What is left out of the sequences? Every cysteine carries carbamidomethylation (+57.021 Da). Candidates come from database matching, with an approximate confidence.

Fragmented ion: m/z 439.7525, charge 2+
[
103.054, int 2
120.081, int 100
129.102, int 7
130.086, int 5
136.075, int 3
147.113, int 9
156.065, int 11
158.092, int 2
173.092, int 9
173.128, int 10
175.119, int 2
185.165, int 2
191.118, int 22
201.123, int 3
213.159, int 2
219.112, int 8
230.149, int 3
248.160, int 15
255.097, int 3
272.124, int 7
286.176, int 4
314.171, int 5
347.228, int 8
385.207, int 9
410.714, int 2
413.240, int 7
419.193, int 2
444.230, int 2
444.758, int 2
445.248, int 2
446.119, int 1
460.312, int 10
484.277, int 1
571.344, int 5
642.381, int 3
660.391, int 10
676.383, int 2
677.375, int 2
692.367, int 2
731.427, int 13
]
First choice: none found
Measured neutral mass: 877.490 Da

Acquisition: The sample was sourced from Oryza sativa. Sample details: strain: Zhonghua 11 (japonica); material: seedlings; extract: anti-FLAG immunoprecipitation, in-gel trypsin digest. Acquisition was done on LTQ Orbitrap Velos.